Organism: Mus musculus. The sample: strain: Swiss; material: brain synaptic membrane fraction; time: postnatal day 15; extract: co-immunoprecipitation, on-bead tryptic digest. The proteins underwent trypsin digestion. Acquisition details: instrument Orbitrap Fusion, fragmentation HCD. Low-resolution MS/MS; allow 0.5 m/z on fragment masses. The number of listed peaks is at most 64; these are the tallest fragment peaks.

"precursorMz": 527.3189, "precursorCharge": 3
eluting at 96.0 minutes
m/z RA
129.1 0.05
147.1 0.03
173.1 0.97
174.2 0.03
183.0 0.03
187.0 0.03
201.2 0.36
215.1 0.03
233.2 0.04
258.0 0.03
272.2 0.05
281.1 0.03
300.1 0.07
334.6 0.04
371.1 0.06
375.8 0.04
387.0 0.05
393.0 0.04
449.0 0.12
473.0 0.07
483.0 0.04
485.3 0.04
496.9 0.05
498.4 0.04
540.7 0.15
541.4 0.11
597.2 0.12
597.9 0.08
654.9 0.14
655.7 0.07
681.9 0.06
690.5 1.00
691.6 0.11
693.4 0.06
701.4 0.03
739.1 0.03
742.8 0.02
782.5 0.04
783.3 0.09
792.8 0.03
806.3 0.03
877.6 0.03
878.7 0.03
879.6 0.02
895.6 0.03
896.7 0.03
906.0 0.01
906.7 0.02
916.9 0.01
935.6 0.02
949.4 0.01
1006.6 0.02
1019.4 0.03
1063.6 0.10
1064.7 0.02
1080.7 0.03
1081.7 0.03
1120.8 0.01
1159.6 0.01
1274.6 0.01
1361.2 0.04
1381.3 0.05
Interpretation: GAAGASRLLERLLPR [99%]
Mods: none
Chemical formula: C68H122N24O19
Calculated monoisotopic mass: 1578.9318 Da
Precursor mass error: +1.9 ppm
Share of listed intensity explained: 29%
Cleavages seen: 6 of 14
Protein: Glycine dehydrogenase (decarboxylating), mitochondrial (Gldc, Q91W43)
Organism: Mus musculus
Order not fixed by the main ion series: G1-A2, G4-L8, E10-R11, P14-R15
Explained peaks:
ion	m/z
y2	272.2
y4	498.4
y6	783.3
y7++	449.0
y12++	690.5
b2	129.1
b13++	654.9